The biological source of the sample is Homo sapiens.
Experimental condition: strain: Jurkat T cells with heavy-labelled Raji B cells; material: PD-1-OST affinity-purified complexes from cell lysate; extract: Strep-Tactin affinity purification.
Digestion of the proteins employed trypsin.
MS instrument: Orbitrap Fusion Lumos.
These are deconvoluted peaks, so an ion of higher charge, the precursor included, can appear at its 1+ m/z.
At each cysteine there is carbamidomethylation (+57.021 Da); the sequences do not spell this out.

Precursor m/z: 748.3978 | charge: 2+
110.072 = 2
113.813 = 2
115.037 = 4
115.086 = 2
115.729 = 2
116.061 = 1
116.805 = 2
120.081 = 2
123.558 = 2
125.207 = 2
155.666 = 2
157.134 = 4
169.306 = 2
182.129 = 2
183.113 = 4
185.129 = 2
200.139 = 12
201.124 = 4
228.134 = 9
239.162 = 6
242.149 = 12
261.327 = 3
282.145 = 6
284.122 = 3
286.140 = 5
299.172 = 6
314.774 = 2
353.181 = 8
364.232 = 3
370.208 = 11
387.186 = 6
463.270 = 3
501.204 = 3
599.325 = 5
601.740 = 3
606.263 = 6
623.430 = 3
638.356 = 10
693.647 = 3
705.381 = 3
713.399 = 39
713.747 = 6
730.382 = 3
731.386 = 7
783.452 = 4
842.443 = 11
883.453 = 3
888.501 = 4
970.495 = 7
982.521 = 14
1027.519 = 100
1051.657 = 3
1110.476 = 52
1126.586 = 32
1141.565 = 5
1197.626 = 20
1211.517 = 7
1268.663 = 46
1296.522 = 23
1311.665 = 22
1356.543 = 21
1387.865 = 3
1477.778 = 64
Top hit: QVAAVGQEPQVFGR[Label:13C(6)15N(4)]
Match confidence: near certain, 99%
Mods: a heavy SILAC label on R14
Formula: C59[13C]6H104N16[15N]4O20
Mass error: -0.5 ppm
Explained intensity: 52%
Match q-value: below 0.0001
From protein: Antigen peptide transporter 1 (TAP1, Q03518)
Residues whose order the peaks leave open: Q1-V2, P9-F12
Peaks accounted for:
- Imm-F, 120.081
- y1, 185.129
- a2, 200.139
- b2, 228.134
- y2, 242.149
- b3-NH3, 282.145
- b3, 299.172
- b4-NH3, 353.181
- b4, 370.208
- y6, 713.399
- y7, 842.443
- y8, 970.495
- y9, 1027.519
- y10, 1126.586
- y11, 1197.626
- y12, 1268.663
- b13, 1311.665